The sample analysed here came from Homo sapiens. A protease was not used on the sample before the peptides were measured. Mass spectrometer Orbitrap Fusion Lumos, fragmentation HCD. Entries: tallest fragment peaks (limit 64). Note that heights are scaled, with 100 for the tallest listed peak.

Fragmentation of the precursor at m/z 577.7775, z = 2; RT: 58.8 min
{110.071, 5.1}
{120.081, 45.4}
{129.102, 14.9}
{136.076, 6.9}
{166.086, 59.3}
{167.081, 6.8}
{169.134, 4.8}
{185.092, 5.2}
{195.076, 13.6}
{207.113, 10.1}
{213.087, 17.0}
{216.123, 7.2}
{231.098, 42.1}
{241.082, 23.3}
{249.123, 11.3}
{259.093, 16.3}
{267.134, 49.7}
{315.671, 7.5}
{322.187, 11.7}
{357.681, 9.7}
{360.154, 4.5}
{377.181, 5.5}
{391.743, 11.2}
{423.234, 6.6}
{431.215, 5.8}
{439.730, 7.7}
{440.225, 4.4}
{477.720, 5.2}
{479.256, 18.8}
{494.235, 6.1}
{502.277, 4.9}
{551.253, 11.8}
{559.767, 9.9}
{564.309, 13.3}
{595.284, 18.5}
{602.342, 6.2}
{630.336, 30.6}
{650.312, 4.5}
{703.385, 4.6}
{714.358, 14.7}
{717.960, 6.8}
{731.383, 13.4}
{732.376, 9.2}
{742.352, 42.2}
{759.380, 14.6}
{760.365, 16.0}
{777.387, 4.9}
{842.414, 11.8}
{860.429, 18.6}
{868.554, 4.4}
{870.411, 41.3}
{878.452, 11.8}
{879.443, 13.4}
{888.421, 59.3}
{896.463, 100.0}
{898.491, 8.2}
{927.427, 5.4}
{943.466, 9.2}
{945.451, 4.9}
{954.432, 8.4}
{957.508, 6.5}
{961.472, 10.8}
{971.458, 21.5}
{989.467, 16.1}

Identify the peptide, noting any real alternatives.
EEPRTFQTF (confidence 99%)

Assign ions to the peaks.
ion	m/z
y_7	896.463
y_1	166.086
b_7	888.421
y_2	267.134
imm F	120.081
b_6-H2O	742.352
a_2	231.098
b_7-H2O	870.411
int(PRTFQ)	630.336
b_2-H2O	241.082
b_8-H2O	971.458
a_7	860.429
b_5-H2O	595.284
b_2	259.093
b_8	989.467
b_6	760.365
y_7-NH3	879.443
int(PRTFQT)	731.383
y_7-H2O	878.452
y_2-H2O	249.123
a_8	961.472
y_7-H2O++	439.730
b_4-H2O	494.235
y_3-H2O	377.181
int(PRTF)	502.277
y_7-NH3++	440.225